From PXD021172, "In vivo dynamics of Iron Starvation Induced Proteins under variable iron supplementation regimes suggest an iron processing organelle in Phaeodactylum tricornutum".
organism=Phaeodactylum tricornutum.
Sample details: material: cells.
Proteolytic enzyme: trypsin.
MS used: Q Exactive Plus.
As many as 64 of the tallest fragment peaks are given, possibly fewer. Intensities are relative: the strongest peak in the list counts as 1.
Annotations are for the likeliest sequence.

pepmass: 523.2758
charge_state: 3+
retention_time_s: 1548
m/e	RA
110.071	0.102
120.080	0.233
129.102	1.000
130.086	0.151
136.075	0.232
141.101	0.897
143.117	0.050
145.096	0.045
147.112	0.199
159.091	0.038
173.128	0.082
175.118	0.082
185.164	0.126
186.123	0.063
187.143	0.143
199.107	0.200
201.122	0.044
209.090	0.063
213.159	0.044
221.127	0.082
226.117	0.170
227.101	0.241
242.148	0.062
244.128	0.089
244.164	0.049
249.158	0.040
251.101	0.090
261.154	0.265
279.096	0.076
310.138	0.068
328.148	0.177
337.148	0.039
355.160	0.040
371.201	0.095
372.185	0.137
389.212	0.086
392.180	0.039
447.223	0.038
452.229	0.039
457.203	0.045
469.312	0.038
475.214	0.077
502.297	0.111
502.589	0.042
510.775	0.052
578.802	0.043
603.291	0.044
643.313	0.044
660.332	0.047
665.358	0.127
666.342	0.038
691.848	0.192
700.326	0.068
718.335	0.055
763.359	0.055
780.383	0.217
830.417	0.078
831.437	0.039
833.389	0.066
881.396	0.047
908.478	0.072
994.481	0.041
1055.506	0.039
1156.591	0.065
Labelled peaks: y1 at 147.112, y2 at 261.154, y3 at 389.212, y4 at 502.297, y5 at 665.358, y6 at 780.383, y7 at 908.478, y9 at 1156.591, y9²⁺ at 578.802, y11²⁺ at 691.848, b1 at 186.123, b5 at 660.332, b7²⁺ at 452.229, y1-H2O at 129.102, y1-NH3 at 130.086, y2-NH3 at 244.128, y3-H2O at 371.201, y3-NH3 at 372.185, y6-NH3 at 763.359, internal-PET-H2O at 310.138, internal-PET at 328.148, internal-DYL at 392.180, internal-PETF at 475.214, internal-PETFKD at 718.335, immonium F at 120.080, immonium Y at 136.075
Candidate: [Carbamidomethyl]-KPETFKDYLQNK, probability 0.85; alternatively K[Carbamidomethyl]PETFKDYLQNK, probability 0.05
Same sequence; the site is what is uncertain.
Chemical formula: C71H110N18O22
Theoretical neutral mass: 1566.8042 Da
Mass error: +0.9 ppm
Matched intensity: 53%
Cleavages seen: 9 of 11
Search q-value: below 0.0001
Protein match: NAD(P)-binding domain-containing protein (PTTT1_LOCUS31397, A0A8J9SAC1)
Protein positions: 324-335
Species: Phaeodactylum tricornutum
Order taken from the database: P2-E3, T4-F5